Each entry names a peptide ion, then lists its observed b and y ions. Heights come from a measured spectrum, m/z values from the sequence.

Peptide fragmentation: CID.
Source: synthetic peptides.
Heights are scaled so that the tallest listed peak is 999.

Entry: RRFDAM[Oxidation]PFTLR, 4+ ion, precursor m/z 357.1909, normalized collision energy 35
144.605 2 y2++
154.097 1 b3+++
157.108 13 b2++
175.119 69 y1+
192.440 1 b4+++
195.129 15 y3++
216.119 3 b5+++
230.643 2 b3++
265.131 259 b6+++
288.156 267 b4++
288.203 267 y2+
297.482 22 b7+++
313.210 18 b2+
317.190 71 y5++
323.675 699 b5++
346.504 145 b8+++
380.187 203 b9+++
389.251 866 y3+
397.192 999 b6++
417.882 18 b10+++
423.885 5 y10+++
426.226 6 y7++
445.719 26 b7++
460.278 3 b3+
483.739 277 y8++
519.253 69 b8++
536.319 10 y4+
557.273 2 y9++
569.777 12 b9++
575.305 1 b4+
626.319 1 b10++
633.372 26 y5+
635.324 2 y10++
646.342 1 b5+
793.377 1 b6+

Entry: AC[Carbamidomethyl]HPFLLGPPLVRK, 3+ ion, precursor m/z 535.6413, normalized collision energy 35
152.111 3 y2++
185.071 16 b3++
232.075 72 b2+
258.187 35 y4++
303.214 23 y2+
306.713 63 y5++
307.131 63 b5++
355.240 566 y6++
363.673 21 b6++
369.134 141 b3+
383.750 228 y7++
402.282 66 y3+
420.215 54 b7++
440.292 90 y8++
448.726 81 b8++
466.187 52 b4+
497.252 124 b9++
515.366 150 y4+
570.369 54 y10++
602.321 69 b11++
612.419 568 y5+
613.255 197 b5+
618.895 939 y11++
651.855 26 b12++
687.424 999 y12++
709.472 259 y6+
726.339 151 b6+
729.906 93 b13++
766.493 227 y7+
767.440 104 y13++
839.423 163 b7+
879.577 31 y8+
896.445 271 b8+
992.661 8 y9+
993.497 9 b9+
1090.550 3 b10+
1139.730 30 y10+
1203.634 1 b11+
1236.783 4 y11+
1302.703 1 b12+

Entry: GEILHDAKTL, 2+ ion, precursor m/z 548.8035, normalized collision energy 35
187.071 83 b2+
233.150 233 y2+
274.158 5 y5++
300.155 189 b3+
342.687 50 y6++
361.245 55 y3+
399.229 124 y7++
413.239 70 b4+
432.282 219 y4+
432.732 219 b8++
455.771 282 y8++
483.256 999 b9++
520.293 19 y9++
665.325 228 b6+
684.367 403 y6+
736.362 221 b7+
797.452 159 y7+
864.457 719 b8+
910.536 33 y8+
965.505 19 b9+

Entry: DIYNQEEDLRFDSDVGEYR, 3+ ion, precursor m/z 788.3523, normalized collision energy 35
229.118 25 b2+
312.161 11 y5++
338.182 39 y2+
392.182 39 b3+
413.190 7 y7++
467.225 29 y3+
506.225 42 b4+
524.246 220 y4+
544.238 25 y9++
622.289 180 y10++
623.315 173 y5+
634.283 70 b5+
638.794 120 b10++
678.831 206 y11++
712.328 630 b11++
736.344 109 y12++
738.342 68 y6+
763.326 60 b6+
769.842 49 b12++
800.866 83 y13++
813.358 25 b13++
825.374 104 y7+
865.387 256 y14++
870.871 60 b14++
892.368 34 b7+
920.405 128 b15++
929.416 158 y15++
940.401 52 y8+
986.438 501 y16++
1007.395 43 b8+
1013.437 26 b17++
1067.969 999 y17++
1087.469 97 y9+
1120.479 71 b9+
1124.511 2 y18++
1243.570 8 y10+
1276.580 15 b10+
1356.654 10 y11+

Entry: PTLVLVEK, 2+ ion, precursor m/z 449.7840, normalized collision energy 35
147.113 30 y1+
199.108 218 b2+
276.155 48 y2+
294.192 106 y5++
312.192 67 b3+
350.734 5 y6++
375.224 70 y3+
401.258 4 y7++
411.260 82 b4+
488.308 173 y4+
524.344 51 b5+
587.376 313 y5+
623.413 59 b6+
700.460 999 y6+
752.455 46 b7+
801.508 409 y7+

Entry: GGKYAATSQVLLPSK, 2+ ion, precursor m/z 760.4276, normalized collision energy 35
234.145 26 y2+
243.145 21 b3+
325.169 1 b7++
331.198 594 y3+
406.208 155 b4+
436.266 1 y8++
444.282 312 y4+
477.246 128 b5+
482.248 1 b10++
522.308 3 y10++
538.790 2 b11++
548.283 174 b6+
557.366 104 y5+
595.332 3 b12++
639.359 9 y12++
643.859 8 b13++
649.330 108 b7+
656.434 73 y6+
687.375 16 b14++
703.406 119 y13++
731.917 11 y14++
736.362 32 b8+
784.493 74 y7+
864.421 44 b9+
871.525 228 y8+
963.489 123 b10+
972.572 393 y9+
1043.609 365 y10+
1076.573 416 b11+
1114.647 395 y11+
1189.658 999 b12+
1277.710 259 y12+
1286.710 13 b13+
1373.742 18 b14+

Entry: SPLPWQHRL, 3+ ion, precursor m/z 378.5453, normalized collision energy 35
132.102 9 y1+
185.092 103 b2+
213.135 10 y3++
277.164 24 y4++
288.203 19 y2+
298.176 85 b3+
370.204 41 y5++
395.229 5 b4+
418.730 999 y6++
423.716 4 b7++
425.262 124 y3+
475.272 733 y7++
501.767 31 b8++
523.798 286 y8++
553.320 33 y4+
581.308 14 b5+
709.367 3 b6+
739.400 10 y5+
836.453 11 y6+

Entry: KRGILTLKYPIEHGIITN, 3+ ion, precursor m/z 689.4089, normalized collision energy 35
228.158 3 b4++
234.108 48 y2+
285.203 12 b2+
327.682 7 y6++
335.224 10 b6++
342.225 3 b3+
347.193 37 y3+
391.766 47 b7++
392.203 47 y7++
448.745 16 y8++
455.309 14 b4+
455.813 232 b8++
460.277 9 y4+
497.272 39 y9++
517.298 49 y5+
537.345 786 b9++
568.393 81 b5+
578.803 75 y10++
642.414 71 b11++
642.851 65 y11++
654.357 86 y6+
669.441 65 b6+
699.393 13 y12++
706.935 113 b12++
775.464 299 b13++
782.525 188 b7+
783.400 87 y7+
803.975 71 b14++
806.459 6 y14++
860.517 921 b15++
891.512 33 y16++
896.484 33 y8+
910.620 179 b8+
917.059 999 b16++
967.583 286 b17++
969.562 17 y17++
993.536 310 y9+
1073.683 41 b9+
1156.600 128 y10+
1170.736 1 b10+
1283.820 1 b11+
1284.695 9 y11+
1397.779 1 y12+
1412.862 2 b12+
1498.826 1 y13+

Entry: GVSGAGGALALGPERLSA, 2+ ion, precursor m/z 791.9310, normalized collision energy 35
244.129 3 b3+
290.171 7 y3+
301.151 5 b4+
372.188 30 b5+
429.209 12 b6+
446.272 36 y4+
457.259 10 y9++
486.231 15 b7+
549.319 7 y11++
557.268 43 b8+
575.315 10 y5+
606.341 13 y13++
641.859 27 y14++
647.349 174 b15++
670.352 176 b9+
670.370 176 y15++
672.367 353 y6+
703.891 405 b16++
713.886 120 y16++
729.389 999 y7+
741.389 183 b10+
747.407 335 b17++
763.420 24 y17++
842.473 348 y8+
854.473 437 b11+
911.495 192 b12+
913.510 384 y9+
1008.547 14 b13+
1026.594 197 y10+
1097.631 50 y11+
1137.590 41 b14+
1154.653 83 y12+
1211.674 157 y13+
1282.711 13 y14+
1293.691 37 b15+
1339.733 10 y15+
1406.775 5 b16+
1426.765 7 y16+
1493.807 1 b17+

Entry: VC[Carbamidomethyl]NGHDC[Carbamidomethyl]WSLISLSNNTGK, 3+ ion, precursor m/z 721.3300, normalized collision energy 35
204.134 10 y2+
260.106 16 b2+
284.618 9 b5++
305.182 22 y3+
342.132 19 b6++
367.196 3 y7++
374.149 23 b3+
410.712 8 y8++
419.225 73 y4+
422.147 24 b7++
431.171 15 b4+
467.254 110 y9++
515.187 68 b8++
523.796 6 y10++
533.268 371 y5+
558.703 101 b9++
568.230 28 b5+
615.245 628 b10++
620.300 999 y6+
671.787 757 b11++
715.303 144 b12++
733.384 349 y7+
771.845 232 b13++
797.880 51 y14++
815.361 252 b14++
820.416 778 y8+
843.287 19 b7+
866.410 22 y15++
872.383 104 b15++
894.920 51 y16++
933.500 254 y9+
951.942 94 y17++
979.928 247 b17++
1008.439 108 b18++
1029.367 25 b8+
1031.957 33 y18++
1046.584 39 y10+
1116.399 66 b9+
1133.616 33 y11+
1229.483 90 b10+
1342.567 17 b11+
1542.683 7 b13+